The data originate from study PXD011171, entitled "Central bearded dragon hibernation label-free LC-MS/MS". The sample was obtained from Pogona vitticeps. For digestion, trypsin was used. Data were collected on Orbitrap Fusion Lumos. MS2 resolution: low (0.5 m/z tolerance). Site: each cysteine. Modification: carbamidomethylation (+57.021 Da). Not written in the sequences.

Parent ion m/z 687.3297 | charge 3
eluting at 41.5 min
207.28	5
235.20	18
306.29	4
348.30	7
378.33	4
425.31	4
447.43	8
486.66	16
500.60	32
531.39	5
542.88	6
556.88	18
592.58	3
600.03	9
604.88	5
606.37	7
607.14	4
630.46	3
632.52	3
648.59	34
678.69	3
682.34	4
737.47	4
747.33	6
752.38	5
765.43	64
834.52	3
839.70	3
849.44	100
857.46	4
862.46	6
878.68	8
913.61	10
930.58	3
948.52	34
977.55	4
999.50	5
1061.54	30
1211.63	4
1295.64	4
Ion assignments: 306.29 y2, 752.38 y6, 849.44 y7, 425.31 y7(2+), 948.52 y8, 1061.54 y9, 531.39 y9(2+), 600.03 y10(2+), 1295.64 y11, 648.59 y11(2+), 913.61 y16(2+), 235.20 b2, 765.43 b7, 862.46 b8, 999.50 b9, 500.60 b9(2+), 1211.63 b11, 606.37 b11(2+), 930.58 y8-H2O, 747.33 b7-H2O, 207.28 a2, 737.47 a7, 556.88 b10(2+) or y14(3+)
Sequences that fit:
* YAGTKEDPHLVPSTEEMR (almost certain, 99%)
Mods: none | Monoisotopic mass: 2058.9681 Da | Precursor error: -0.4 ppm | Source protein: Cytochrome c oxidase subunit 5B, mitochondrial (COX5B, A0ABM5G0W0) | Observed mass: 2058.967 Da